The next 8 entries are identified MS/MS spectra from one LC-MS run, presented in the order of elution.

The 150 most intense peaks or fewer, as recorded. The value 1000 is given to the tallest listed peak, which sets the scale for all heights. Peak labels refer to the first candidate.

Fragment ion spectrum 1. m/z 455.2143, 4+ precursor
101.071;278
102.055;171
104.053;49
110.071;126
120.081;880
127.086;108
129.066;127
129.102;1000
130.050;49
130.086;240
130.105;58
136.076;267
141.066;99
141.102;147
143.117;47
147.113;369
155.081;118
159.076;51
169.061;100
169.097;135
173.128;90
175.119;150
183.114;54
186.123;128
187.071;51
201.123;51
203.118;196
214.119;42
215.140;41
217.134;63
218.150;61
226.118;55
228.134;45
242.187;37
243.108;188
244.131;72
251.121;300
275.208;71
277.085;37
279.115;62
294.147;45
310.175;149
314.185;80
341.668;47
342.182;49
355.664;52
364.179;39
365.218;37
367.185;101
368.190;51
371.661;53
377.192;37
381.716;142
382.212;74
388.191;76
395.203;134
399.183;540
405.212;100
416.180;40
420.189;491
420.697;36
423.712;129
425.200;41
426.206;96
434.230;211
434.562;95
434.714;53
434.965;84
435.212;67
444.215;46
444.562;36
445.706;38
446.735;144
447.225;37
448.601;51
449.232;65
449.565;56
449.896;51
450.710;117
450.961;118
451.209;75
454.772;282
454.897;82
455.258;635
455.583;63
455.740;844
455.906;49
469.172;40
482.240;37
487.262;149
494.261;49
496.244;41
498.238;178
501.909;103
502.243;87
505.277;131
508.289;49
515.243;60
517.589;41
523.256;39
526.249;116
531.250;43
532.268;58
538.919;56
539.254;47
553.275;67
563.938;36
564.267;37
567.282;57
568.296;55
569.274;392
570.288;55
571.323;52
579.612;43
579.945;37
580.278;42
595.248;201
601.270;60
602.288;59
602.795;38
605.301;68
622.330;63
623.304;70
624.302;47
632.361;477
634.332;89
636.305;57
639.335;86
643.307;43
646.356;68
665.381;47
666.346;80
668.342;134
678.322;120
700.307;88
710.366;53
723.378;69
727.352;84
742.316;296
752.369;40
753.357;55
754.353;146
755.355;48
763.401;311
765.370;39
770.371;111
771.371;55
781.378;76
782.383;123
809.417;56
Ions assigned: 147.11 y1, 218.15 y2, 365.22 y3, 183.11 y3(2+), 494.26 y4, 623.30 y5, 770.37 y6, 523.26 y8(2+), 602.29 y10(2+), 444.56 y11(3+), 501.91 y13(3+), 399.18 b11(3+), 129.10 y1-H2O, 130.09 y1-NH3, 201.12 y2-NH3, 570.29 y10-CH4SO(2+), 169.06 b2-NH3, 469.17 b5-H2O, 101.07 a1, 450.71 parent-H2O(4+), 450.96 parent-NH3(4+), 405.21 KFE internal, 102.06 immonium E, 104.05 immonium M, 120.08 immonium F, 130.11 y1-H2O+i, 451.21 parent-NH3(4+)+i, 502.24 y13(3+)+i, 602.80 y10(2+)+i, 624.30 y5+i, 771.37 y6+i
Proposed peptide: QGEGDKGTM[+15.9949]KFEEFAK (confidence 99%)
Bonds covered: 10 of 15; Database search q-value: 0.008
Further peaks fit a co-eluting peptide: GANVAGFM[+15.9949]K, charge 2, m/z 455.73; its peaks: 129.07 b2, 243.11 b3, 294.15 y2, 498.24 y4, 569.27 y5, 668.34 y6, 782.38 y7

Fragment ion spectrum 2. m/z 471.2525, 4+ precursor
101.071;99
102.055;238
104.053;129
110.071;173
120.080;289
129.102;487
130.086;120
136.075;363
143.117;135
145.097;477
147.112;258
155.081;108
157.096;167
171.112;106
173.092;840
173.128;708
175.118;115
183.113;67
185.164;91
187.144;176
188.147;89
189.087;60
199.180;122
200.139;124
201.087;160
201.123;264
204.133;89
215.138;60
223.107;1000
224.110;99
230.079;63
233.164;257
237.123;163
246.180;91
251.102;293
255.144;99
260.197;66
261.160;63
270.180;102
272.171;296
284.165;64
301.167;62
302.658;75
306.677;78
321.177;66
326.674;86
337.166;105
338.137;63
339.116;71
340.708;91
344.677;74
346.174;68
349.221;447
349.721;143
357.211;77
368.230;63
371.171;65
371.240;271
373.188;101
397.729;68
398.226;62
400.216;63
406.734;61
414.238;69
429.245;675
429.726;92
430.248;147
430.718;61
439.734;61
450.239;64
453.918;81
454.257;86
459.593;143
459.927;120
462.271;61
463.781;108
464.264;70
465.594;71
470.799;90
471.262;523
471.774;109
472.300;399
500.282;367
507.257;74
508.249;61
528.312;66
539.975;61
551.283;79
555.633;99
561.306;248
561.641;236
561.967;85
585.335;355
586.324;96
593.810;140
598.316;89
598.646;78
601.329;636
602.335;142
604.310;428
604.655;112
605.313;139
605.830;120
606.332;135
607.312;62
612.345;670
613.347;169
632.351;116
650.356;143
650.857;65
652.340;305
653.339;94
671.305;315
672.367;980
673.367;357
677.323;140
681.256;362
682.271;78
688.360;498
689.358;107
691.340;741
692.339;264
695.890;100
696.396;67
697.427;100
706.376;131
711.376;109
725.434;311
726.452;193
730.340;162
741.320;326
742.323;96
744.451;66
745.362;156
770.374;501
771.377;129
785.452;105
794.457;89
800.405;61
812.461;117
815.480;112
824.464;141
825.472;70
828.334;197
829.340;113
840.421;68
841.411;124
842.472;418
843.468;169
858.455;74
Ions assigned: 147.11 y1, 204.13 y2, 450.24 y4, 551.28 y5, 344.68 y6(2+), 745.36 y7, 373.19 y7(2+), 858.46 y8, 429.73 y8(2+), 561.31 y15(3+), 604.31 y16(3+), 201.09 b2, 129.10 y1-H2O, 130.09 y1-NH3, 671.31 y6-NH3, 840.42 y8-H2O, 841.41 y8-NH3, 397.73 y8-CH4SO(2+), 173.09 a2, 102.06 immonium E, 104.05 immonium M, 110.07 immonium H, 561.64 y15(3+)+i
Proposed peptide: AENERPTLIIGHTVM[+15.9949]GK (confidence 99%)
Bonds covered: 9 of 16; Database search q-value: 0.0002
Further peaks fit a co-eluting peptide: VGISGVPGAGK, charge 2, m/z 471.27; its peaks: 157.10 b2, 270.18 b3, 357.21 b4, 429.25 y5, 528.31 y6, 585.34 y7, 672.37 y8, 785.45 y9, 842.47 y10

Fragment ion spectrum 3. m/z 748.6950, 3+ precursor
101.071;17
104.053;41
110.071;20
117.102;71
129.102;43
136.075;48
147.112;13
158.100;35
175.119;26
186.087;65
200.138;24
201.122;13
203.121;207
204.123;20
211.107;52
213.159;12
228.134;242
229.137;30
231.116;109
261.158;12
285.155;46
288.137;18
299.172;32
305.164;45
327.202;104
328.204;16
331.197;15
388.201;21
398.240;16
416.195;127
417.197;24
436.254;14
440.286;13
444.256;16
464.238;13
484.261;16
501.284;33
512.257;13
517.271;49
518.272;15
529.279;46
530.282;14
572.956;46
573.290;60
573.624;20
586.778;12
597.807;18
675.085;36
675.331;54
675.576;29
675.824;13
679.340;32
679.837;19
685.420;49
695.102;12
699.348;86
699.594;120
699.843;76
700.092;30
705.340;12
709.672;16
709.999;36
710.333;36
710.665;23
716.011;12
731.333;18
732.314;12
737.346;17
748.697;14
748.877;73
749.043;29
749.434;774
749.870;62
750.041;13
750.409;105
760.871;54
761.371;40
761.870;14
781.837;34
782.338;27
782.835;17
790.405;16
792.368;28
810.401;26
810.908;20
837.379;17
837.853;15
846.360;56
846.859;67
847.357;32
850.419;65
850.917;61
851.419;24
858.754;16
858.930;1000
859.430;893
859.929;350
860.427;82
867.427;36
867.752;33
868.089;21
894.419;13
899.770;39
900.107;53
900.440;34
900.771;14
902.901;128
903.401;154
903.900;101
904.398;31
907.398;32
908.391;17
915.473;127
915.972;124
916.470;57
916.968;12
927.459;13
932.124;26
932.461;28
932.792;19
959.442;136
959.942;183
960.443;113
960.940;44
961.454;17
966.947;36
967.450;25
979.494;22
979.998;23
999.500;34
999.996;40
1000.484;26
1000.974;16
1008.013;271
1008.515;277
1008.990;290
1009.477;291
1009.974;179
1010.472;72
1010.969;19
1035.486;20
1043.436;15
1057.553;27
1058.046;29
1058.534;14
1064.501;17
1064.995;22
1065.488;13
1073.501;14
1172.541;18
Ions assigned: 175.12 y1, 517.27 y5, 705.34 y7, 792.37 y8, 907.40 y9, 1035.49 y10, 1172.54 y11, 586.78 y11(2+), 781.84 y14(2+), 846.36 y15(2+), 902.90 y16(2+), 959.44 y17(2+), 228.13 b2, 327.20 b3, 440.29 b4, 837.85 y15-NH3(2+), 1064.50 y19-NH3(2+), 211.11 b2-NH3, 200.14 a2, 748.70 parent(3+), 101.07 immonium Q, 104.05 immonium M, 110.07 immonium H, 229.14 b2+i, 328.20 b3+i, 518.27 y5+i, 782.34 y14(2+)+i, 782.84 y14(2+)+2i, 846.86 y15(2+)+i, 847.36 y15(2+)+2i, 903.40 y16(2+)+i, 903.90 y16(2+)+2i, 904.40 y16(2+)+3i, 959.94 y17(2+)+i, 960.44 y17(2+)+2i, 960.94 y17(2+)+3i, 1065.00 y19-NH3(2+)+i, 1065.49 y19-NH3(2+)+2i
Proposed peptide: VQVILEC[+57.0215]TEHKDSGMPGTSR (confidence 99%)
Bonds covered: 12 of 19; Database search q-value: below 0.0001

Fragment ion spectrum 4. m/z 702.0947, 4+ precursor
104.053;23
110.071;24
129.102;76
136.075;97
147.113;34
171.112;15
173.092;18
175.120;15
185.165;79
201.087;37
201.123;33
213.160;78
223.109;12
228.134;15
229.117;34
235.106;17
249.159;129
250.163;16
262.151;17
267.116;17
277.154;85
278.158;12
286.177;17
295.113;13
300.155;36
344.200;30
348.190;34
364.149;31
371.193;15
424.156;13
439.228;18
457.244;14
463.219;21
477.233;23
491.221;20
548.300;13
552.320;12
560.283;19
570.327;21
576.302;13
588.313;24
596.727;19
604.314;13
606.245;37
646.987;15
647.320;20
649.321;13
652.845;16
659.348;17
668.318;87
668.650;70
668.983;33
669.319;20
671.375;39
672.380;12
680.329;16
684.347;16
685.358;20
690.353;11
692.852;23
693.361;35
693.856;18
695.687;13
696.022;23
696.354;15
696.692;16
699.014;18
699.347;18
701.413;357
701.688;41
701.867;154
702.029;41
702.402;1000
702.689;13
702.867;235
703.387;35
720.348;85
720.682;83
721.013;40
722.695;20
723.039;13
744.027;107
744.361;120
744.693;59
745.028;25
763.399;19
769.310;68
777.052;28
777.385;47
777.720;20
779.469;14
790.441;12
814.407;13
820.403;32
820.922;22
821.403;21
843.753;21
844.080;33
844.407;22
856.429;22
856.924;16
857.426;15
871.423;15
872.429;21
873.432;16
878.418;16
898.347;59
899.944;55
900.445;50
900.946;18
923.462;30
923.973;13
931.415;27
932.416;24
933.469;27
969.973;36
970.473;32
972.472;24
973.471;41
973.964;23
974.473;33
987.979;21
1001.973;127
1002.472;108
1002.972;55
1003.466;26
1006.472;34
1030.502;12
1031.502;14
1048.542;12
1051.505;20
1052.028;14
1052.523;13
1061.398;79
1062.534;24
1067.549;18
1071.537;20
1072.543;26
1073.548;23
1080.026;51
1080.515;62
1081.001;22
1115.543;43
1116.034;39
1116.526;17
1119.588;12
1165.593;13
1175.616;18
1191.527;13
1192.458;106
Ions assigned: 147.11 y1, 671.38 y7, 1067.55 y11, 659.35 y13(2+), 763.40 y15(2+), 856.43 y17(2+), 899.94 y18(2+), 973.47 y19(2+), 1001.97 y20(2+), 668.32 y20(3+), 1051.51 y21(2+), 1080.03 y22(2+), 720.35 y22(3+), 1115.54 y23(2+), 744.03 y23(3+), 777.05 y24(3+), 843.75 y26(3+), 277.15 b2, 348.19 b3, 477.23 b4, 576.30 b5, 129.10 y1-H2O, 201.12 y2-NH3, 439.23 y9-H2O(2+), 969.97 y20-CH4SO(2+), 249.16 a2, 171.11 VA internal, 173.09 TA internal, 201.09 AE internal, 228.13 VAG internal, 229.12 EV internal, 235.11 YA internal, 286.18 LTA internal, 300.16 AEV internal, 364.15 YAE internal, 371.19 AEVA internal, 463.22 YAEV internal, 104.05 immonium M, 110.07 immonium H, 136.08 immonium Y, 250.16 a2+i, 278.16 b2+i, 668.65 y20(3+)+i, 668.98 y20(3+)+2i, 669.32 y20(3+)+3i, 672.38 y7+i, 720.68 y22(3+)+i, 721.01 y22(3+)+2i, 744.36 y23(3+)+i, 744.69 y23(3+)+2i, 745.03 y23(3+)+3i, 777.39 y24(3+)+i, 777.72 y24(3+)+2i, 844.08 y26(3+)+i, 844.41 y26(3+)+2i, 856.92 y17(2+)+i, 857.43 y17(2+)+2i, 900.45 y18(2+)+i, 900.95 y18(2+)+2i, 970.47 y20-CH4SO(2+)+i, 1002.47 y20(2+)+i, 1002.97 y20(2+)+2i, 1003.47 y20(2+)+3i
Proposed peptide: IYAEVAGVGM[+15.9949]SADAHHLTASHPEGLGAK (confidence 99%)
Bonds covered: 15 of 27; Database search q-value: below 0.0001
Further peaks fit a co-eluting peptide: NSKESAAADGVVTSEYITMK, charge 3, m/z 701.01; its peaks: 871.42 y7, 931.42 b10, 972.47 y8, 1071.54 y9

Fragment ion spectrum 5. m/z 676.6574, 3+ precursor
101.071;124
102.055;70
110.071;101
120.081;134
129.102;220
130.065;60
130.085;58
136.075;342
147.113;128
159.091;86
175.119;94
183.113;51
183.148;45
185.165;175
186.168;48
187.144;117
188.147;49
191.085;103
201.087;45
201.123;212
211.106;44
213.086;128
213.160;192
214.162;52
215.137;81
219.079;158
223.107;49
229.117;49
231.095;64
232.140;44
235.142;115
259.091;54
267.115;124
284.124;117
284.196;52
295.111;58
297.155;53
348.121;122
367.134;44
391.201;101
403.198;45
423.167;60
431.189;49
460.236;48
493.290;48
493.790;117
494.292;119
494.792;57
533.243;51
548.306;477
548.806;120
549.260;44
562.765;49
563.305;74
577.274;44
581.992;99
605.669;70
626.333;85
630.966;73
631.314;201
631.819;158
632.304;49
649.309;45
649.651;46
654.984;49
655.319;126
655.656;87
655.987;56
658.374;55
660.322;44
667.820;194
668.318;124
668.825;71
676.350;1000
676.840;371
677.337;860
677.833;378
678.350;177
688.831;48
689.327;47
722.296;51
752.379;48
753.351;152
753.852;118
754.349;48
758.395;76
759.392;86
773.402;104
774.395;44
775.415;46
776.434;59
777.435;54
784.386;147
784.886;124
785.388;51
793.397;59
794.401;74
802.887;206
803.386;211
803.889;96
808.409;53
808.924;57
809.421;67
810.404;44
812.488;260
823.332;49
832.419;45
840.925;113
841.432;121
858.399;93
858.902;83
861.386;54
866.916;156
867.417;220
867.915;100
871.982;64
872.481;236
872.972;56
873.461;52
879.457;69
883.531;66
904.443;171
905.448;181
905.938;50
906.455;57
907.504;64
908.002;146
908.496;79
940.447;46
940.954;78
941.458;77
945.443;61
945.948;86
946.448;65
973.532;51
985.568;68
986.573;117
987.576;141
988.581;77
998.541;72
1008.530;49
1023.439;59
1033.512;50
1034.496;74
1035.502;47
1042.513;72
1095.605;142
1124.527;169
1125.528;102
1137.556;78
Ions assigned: 175.12 y1, 533.24 y4, 861.39 y8, 549.26 y10(2+), 784.39 y15(2+), 840.93 y16(2+), 905.45 y17(2+), 219.08 b2, 348.12 b3, 1033.51 y10-CH4SO, 808.92 y16-CH4SO(2+), 832.42 y16-NH3(2+), 284.12 b3-CH4SO, 191.09 a2, 101.07 immonium Q, 102.06 immonium E, 110.07 immonium H, 784.89 y15(2+)+i, 785.39 y15(2+)+2i, 809.42 y16-CH4SO(2+)+i, 841.43 y16(2+)+i
Proposed peptide: M[+15.9949]AELGTQLAHVDGGVPNM[+15.9949]R (confidence 90%)
Bonds covered: 7 of 18; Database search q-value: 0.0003

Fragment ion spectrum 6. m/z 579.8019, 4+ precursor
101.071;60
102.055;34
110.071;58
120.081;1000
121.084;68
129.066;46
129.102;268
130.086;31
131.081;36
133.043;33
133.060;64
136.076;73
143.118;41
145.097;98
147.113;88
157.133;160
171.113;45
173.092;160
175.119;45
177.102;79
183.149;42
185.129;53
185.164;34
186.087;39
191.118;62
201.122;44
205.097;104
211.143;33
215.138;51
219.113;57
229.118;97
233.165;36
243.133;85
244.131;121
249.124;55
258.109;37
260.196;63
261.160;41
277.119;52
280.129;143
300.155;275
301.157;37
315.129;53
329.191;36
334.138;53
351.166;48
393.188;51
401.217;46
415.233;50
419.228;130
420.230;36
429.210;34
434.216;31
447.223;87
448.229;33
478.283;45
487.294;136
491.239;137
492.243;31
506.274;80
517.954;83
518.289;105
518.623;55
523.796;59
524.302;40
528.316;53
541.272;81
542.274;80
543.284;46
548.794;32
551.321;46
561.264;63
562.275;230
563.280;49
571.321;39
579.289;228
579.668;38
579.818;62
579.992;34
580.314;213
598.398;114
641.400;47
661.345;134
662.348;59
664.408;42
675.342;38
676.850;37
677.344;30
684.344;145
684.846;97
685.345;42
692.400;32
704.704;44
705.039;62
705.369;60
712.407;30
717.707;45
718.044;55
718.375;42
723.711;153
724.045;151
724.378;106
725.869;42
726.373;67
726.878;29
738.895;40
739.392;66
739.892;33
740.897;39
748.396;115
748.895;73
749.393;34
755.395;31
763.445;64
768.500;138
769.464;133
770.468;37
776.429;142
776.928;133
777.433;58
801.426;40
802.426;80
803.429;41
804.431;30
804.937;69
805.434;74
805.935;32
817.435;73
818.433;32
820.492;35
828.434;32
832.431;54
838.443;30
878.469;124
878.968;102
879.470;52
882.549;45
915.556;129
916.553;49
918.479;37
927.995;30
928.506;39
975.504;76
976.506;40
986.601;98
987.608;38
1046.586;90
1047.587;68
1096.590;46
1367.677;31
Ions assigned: 175.12 y1, 434.22 y4, 491.24 y5, 562.28 y6, 661.35 y7, 817.44 y9, 918.48 y10, 975.50 y11, 1367.68 y15, 684.34 y15(2+), 748.40 y16(2+), 804.94 y17(2+), 878.47 y18(2+), 928.00 y19(2+), 704.70 y22(3+), 723.71 y23(3+), 205.10 b2, 561.26 b6, 828.43 b17(2+), 675.34 y15-H2O(2+), 739.39 y16-H2O(2+), 177.10 a2, 186.09 GGA internal, 258.11 GAE internal, 300.16 AEV internal, 315.13 GGAE internal, 393.19 PASH internal, 447.22 AEVF internal, 102.06 immonium E, 110.07 immonium H, 120.08 immonium F, 121.08 immonium F+i, 301.16 AEV internal+i, 448.23 AEVF internal+i, 492.24 y5+i, 563.28 y6+i, 662.35 y7+i, 684.85 y15(2+)+i, 685.35 y15(2+)+2i, 705.04 y22(3+)+i, 705.37 y22(3+)+2i, 724.05 y23(3+)+i, 724.38 y23(3+)+2i, 739.89 y16-H2O(2+)+i, 748.90 y16(2+)+i, 749.39 y16(2+)+2i, 805.43 y17(2+)+i, 805.94 y17(2+)+2i, 818.43 y9+i, 878.97 y18(2+)+i, 879.47 y18(2+)+2i, 976.51 y11+i
Proposed peptide: FGGAEVFIKPASHGTGVVAGGAMR (confidence 99%)
Bonds covered: 15 of 23; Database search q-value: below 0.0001

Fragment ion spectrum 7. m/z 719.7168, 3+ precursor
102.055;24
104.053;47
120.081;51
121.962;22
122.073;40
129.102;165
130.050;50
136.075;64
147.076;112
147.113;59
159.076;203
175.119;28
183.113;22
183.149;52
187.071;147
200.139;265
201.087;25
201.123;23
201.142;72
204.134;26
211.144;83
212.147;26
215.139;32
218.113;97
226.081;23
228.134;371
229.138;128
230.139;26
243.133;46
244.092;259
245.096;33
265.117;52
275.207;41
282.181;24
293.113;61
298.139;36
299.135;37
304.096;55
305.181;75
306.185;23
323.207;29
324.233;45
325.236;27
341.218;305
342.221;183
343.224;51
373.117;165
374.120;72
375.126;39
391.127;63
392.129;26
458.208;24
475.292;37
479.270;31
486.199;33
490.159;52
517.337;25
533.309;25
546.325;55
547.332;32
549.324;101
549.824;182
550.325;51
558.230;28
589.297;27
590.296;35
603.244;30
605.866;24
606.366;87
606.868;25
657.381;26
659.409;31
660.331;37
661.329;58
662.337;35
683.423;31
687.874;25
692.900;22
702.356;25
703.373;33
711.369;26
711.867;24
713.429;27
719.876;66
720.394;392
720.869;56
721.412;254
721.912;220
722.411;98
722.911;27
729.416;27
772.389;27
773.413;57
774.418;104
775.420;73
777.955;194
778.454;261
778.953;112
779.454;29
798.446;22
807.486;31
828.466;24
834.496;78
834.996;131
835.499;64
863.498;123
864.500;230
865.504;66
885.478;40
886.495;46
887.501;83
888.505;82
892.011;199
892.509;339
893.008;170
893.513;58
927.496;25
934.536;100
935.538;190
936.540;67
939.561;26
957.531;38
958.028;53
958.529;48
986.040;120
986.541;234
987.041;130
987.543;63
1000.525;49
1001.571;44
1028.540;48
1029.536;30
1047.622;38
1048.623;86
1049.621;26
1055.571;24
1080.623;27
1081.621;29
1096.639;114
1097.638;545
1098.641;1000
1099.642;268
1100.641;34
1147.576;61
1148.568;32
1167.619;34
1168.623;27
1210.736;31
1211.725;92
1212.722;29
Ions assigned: 147.11 y1, 275.21 y2, 517.34 y4, 729.42 y6, 939.56 y8, 657.38 y11(2+), 692.90 y12(2+), 721.41 y13(2+), 777.96 y14(2+), 834.50 y15(2+), 892.01 y16(2+), 957.53 y17(2+), 986.04 y18(2+), 187.07 b2, 244.09 b3, 490.16 b5, 603.24 b6, 129.10 y1-H2O, 226.08 b3-H2O, 159.08 a2, 102.06 immonium E, 104.05 immonium M, 120.08 immonium F, 245.10 b3+i, 721.91 y13(2+)+i, 722.41 y13(2+)+2i, 722.91 y13(2+)+3i, 778.45 y14(2+)+i, 778.95 y14(2+)+2i, 779.45 y14(2+)+3i, 835.00 y15(2+)+i, 835.50 y15(2+)+2i, 892.51 y16(2+)+i, 893.01 y16(2+)+2i, 893.51 y16(2+)+3i, 958.03 y17(2+)+i, 958.53 y17(2+)+2i, 986.54 y18(2+)+i, 987.04 y18(2+)+2i, 987.54 y18(2+)+3i
Proposed peptide: DAGMDILGAAFRPIPDELKK (confidence 99%)
Bonds covered: 13 of 19; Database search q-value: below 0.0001
Further peaks fit a co-eluting peptide: ENM[+15.9949]LAGFIAGITGK, charge 2, m/z 719.37; its peaks: 204.13 y2, 305.18 y3, 391.13 b3, 546.33 y6, 659.41 y7, 863.50 y9, 934.54 y10, 1047.62 y11

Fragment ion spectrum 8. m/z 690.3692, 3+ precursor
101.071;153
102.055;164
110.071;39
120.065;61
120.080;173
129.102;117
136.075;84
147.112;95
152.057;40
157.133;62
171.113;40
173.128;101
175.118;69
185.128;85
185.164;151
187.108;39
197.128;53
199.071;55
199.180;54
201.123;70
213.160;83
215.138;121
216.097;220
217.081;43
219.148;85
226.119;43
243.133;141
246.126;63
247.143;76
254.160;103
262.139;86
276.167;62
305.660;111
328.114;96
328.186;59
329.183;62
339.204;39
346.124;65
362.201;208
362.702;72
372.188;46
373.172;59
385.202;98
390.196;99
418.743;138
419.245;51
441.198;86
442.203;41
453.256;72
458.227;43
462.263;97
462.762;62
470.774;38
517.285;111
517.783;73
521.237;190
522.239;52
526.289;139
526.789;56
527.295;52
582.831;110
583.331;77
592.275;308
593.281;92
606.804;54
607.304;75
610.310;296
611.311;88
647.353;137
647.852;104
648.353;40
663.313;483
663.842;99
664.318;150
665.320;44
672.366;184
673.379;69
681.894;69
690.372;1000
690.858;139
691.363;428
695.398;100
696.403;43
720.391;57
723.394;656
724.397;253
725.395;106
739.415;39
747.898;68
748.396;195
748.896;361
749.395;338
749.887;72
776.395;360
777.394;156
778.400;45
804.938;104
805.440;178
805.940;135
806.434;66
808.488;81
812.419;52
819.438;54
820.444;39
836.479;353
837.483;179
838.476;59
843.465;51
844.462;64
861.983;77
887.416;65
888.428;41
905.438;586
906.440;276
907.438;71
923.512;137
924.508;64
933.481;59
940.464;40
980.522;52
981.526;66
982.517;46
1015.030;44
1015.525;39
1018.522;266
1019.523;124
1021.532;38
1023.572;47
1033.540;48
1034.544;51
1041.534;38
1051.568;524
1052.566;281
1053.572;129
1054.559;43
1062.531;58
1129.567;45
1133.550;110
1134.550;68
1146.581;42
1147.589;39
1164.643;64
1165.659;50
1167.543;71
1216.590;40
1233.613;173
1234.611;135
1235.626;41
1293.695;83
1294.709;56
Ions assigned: 147.11 y1, 262.14 y2, 390.20 y3, 521.24 y4, 592.28 y5, 663.31 y6, 776.40 y7, 905.44 y8, 1018.52 y9, 1146.58 y10, 1233.61 y11, 254.16 b2, 385.20 b3, 610.31 b5, 305.66 b5(2+), 723.39 b6, 362.20 b6(2+), 836.48 b7, 418.74 b7(2+), 923.51 b8, 462.26 b8(2+), 1051.57 b9, 526.29 b9(2+), 1164.64 b10, 582.83 b10(2+), 1293.70 b11, 647.35 b11(2+), 739.42 b13(2+), 129.10 y1-H2O, 372.19 y3-H2O, 373.17 y3-NH3, 1216.59 y11-NH3, 453.26 b8-H2O(2+), 1034.54 b9-NH3, 517.29 b9-H2O(2+), 695.40 a6, 808.49 a7, 1023.57 a9, 157.13 LA-CO internal, 173.13 IS-CO internal, 185.13 LA internal, 201.12 IS internal, 215.14 IE-CO internal, 216.10 SQ internal, 226.12 PQ internal, 243.13 IE internal, 329.18 ISQ internal, 339.20 PQL internal, 458.23 SQIE internal, 101.07 immonium Q, 102.06 immonium E, 362.70 b6(2+)+i, 419.25 b7(2+)+i, 462.76 b8(2+)+i, 517.78 b9-H2O(2+)+i, 522.24 y4+i, 526.79 b9(2+)+i, 527.30 b9(2+)+2i, 583.33 b10(2+)+i, 593.28 y5+i, 611.31 b5+i, 647.85 b11(2+)+i, 648.35 b11(2+)+2i, 664.32 y6+i, 665.32 y6+2i, 696.40 a6+i, 724.40 b6+i, 725.40 b6+2i, 777.39 y7+i, 778.40 y7+2i, 837.48 b7+i, 906.44 y8+i, 907.44 y8+2i, 924.51 b8+i, 1019.52 y9+i, 1052.57 b9+i, 1053.57 b9+2i, 1147.59 y10+i, 1234.61 y11+i, 1294.71 b11+i
Proposed peptide: RPMPQLISQIELAAMQDK (confidence 99%)
Bonds covered: 15 of 17; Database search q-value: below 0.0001

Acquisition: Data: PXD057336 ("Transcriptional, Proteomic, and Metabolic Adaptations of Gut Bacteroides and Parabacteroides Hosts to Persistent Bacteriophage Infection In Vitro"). The proteins underwent trypsin digestion. Instrument and fragmentation method: Orbitrap Exploris 480, HCD.